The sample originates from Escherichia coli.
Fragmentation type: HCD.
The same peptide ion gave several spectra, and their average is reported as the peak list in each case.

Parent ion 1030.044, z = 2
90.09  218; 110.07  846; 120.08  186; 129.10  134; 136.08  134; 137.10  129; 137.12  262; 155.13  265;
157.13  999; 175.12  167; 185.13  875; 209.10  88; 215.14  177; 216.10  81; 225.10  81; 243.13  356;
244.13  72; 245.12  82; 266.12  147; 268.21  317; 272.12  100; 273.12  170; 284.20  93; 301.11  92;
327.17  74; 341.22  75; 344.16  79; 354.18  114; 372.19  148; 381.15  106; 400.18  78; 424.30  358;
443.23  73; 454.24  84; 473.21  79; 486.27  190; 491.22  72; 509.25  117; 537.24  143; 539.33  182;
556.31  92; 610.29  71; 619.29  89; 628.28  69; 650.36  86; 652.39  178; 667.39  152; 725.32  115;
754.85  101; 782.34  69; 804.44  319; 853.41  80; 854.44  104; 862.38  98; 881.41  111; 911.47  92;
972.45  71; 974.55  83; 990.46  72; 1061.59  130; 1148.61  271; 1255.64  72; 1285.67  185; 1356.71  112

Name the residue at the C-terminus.
It is lysine (K).

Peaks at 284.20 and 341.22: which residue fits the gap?
The gap amounts to 57.02; the matching residue is glycine (G) at residue mass 57.02.

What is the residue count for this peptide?
21 residues.

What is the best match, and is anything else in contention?
AIVGSGAFAHSSGIHQDGVLK(+8.01) 99%

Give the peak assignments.
155.13,y1
268.21,y2
424.30,y4
539.33,y5
667.39,y6
804.44,y7
974.55,y9
1061.59,y10
1148.61,y11
1285.67,y12
1356.71,y13
185.13,b2
284.20,b3
341.22,b4
556.31,b7
911.47,b10
1255.64,b14
137.12,y1-H2O
650.36,y6-NH3
157.13,a2
209.10,int. AH
216.10,int. SGA
225.10,int. HS
244.13,int. VGS
266.12,int. HQ
272.12,int. DGV
273.12,int. GSGA
301.11,int. QDG
381.15,int. HQD
400.18,int. QDGV
110.07,imm H
120.08,imm F

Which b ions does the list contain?
b2, b3, b4, b7, b10 and b14.

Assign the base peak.
The signal at m/z 157.13 corresponds to a2, namely the first 2 residues (AI), charge 1+, minus CO.